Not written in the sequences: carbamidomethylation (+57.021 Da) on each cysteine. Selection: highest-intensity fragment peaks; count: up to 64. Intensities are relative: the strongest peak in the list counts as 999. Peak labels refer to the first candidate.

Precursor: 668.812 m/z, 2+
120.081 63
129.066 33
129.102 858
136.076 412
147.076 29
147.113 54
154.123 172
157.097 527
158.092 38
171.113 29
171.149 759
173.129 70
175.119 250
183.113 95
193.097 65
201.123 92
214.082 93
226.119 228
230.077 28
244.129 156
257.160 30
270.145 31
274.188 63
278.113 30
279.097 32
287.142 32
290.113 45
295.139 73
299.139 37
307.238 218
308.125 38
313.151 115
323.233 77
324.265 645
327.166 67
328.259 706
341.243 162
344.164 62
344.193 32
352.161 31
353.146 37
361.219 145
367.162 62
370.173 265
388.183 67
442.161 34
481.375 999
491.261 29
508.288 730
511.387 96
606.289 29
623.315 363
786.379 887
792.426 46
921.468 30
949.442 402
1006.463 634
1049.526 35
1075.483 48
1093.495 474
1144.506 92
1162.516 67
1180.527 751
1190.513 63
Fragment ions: 175.119 -> y1+ | 274.188 -> y2+ | 361.219 -> y3+ | 508.288 -> y4+ | 623.315 -> y5+ | 786.379 -> y6+ | 949.442 -> y7+ | 1006.463 -> y8+ | 1093.495 -> y9+ | 1180.527 -> y10+ | 157.097 -> b1+ | 244.129 -> b2+ | 388.183 -> b4+ | 1162.516 -> b10+ | 158.092 -> y1-NH3+ | 257.160 -> y2-NH3+ | 344.193 -> y3-NH3+ | 491.261 -> y4-NH3+ | 606.289 -> y5-NH3+ | 1075.483 -> y9-H2O+ | 226.119 -> b2-H2O+ | 313.151 -> b3-H2O+ | 370.173 -> b4-H2O+ | 129.102 -> a1+ | 279.097 -> internal YD | 290.113 -> internal SGY-H2O | 308.125 -> internal SGY | 442.161 -> internal YYD | 120.081 -> imm. F | 136.076 -> imm. Y
Rank 1: (carb)-LSSGYYDFSVR (0.90)
Mods: carbamylation on the N-terminus
Explained intensity: 60%
Bonds covered: 10 of 10
Species: Mus musculus

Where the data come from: The sample was taken from Mus musculus. Recorded for this sample: strain: NIH3T3; material: cell lysate; extract: biotinylated 20(S)-hydroxycholesterol probe pulldown. Proteins were subjected to digestion with trypsin. Spectra were acquired by HCD fragmentation.